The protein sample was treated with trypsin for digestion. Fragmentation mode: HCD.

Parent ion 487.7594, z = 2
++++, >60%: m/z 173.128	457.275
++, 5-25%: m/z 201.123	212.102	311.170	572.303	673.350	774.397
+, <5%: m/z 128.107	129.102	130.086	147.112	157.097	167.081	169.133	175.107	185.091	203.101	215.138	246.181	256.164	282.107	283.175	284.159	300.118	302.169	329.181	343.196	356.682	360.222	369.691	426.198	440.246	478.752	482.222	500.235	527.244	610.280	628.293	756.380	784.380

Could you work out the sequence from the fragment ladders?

The neutral mass of the precursor (m/z 487.7594, 2+) is 973.504 Da.

Start at 19.018 (water plus a proton) and follow the y series from the C-terminus:
y1 147.112: +128.094 = K
y2 246.181: +99.069 = V
y3 360.222: +114.041 = N
y4 457.275: +97.053 = P
y5 572.303: +115.028 = D
y6 673.350: +101.047 = T
y7 774.397: +101.047 = T
MH+ exceeds the last y ion by 200.11, corresponding to tentatively L/I + S, or T + V, order unknown

b series | from N-terminus | start H+ (1.007):
b2 201.123: +200.116 = tentatively L/I + S, or T + V, order unknown
b3 302.169: +101.046 = T

What the steps support is (200.116 Da)TTDPNVK; they leave the rest open.

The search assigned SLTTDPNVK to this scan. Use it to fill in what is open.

The gap of 200.116 is SL, calculated 200.116.
Its calculated mass is 973.508 Da, and the precursor gives 973.504.

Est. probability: 99%
Ion assignments: 173.128: a2, 457.275: y4, 774.397: y7, 201.123: b2, 212.102: int(PN), 311.170: int(PNV), 673.350: y6, 572.303: y5, 147.112: y1, 130.086: y1-NH3, 246.181: y2, 129.102: y1-H2O, 185.091: int(TT-H2O), 500.235: b5-H2O, 302.169: b3, 478.752: parent-H2O++, 440.246: y4-NH3, 175.107: int(TT-CO), 360.222: y3, 343.196: y3-NH3, 203.101: int(TT), 284.159: b3-H2O, 756.380: y7-H2O, 215.138: int(LT), 426.198: int(DPNV)